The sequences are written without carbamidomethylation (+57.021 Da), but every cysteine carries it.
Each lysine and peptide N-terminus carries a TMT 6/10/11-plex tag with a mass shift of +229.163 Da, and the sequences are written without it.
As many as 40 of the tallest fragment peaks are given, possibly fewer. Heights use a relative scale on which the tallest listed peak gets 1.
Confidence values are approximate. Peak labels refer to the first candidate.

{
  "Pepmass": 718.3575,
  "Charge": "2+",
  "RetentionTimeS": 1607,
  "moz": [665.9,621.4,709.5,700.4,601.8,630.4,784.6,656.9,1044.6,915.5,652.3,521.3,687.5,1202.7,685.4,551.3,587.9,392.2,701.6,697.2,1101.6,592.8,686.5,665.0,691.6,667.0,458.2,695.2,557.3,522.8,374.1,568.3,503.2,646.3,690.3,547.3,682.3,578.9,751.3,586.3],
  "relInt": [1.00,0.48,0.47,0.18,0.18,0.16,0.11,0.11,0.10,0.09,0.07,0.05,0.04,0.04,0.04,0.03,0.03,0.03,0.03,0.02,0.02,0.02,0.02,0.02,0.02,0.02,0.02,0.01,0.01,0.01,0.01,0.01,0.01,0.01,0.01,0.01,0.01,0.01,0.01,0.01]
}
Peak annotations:
  709.5 p-H2O^2+
  784.6 b5
  1044.6 b7
  915.5 b6
  652.3 y7
  521.3 y6
  1202.7 b9
  685.4 b4
  392.2 y5
  1101.6 b8
  503.2 y6-H2O
Potential peptides:
1. QAQQVMEGTGAS (prob. 99%)
Mods: only the fixed ones | Theoretical neutral mass: 1434.6976 Da | Precursor error: +2.0 ppm | Matched intensity: 29% | Bond coverage: 6 of 11 | Neutral mass: 1434.700 Da | Order not fixed by the main ion series: Q1-Q4, G10-S12

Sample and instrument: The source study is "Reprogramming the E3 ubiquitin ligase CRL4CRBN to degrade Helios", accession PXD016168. The sample was taken from Homo sapiens. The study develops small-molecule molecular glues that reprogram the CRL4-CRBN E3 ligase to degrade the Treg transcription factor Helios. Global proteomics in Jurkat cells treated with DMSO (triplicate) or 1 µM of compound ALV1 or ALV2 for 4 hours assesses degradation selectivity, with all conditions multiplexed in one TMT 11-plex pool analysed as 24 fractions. Sample conditions: run type: fraction series; strain: Jurkat; material: cells; health: T-cell acute lymphoblastic leukemia cell line; time: 4 hours; tmt channels: vehicle (DMSO) x3, ALV1 1 µM, ALV2 1 µM; fraction: 8. The peptides come from proteins digested with trypsin. Instrument: Orbitrap Fusion Lumos (fragmentation by CID). Fragment tolerance: 0.5 m/z.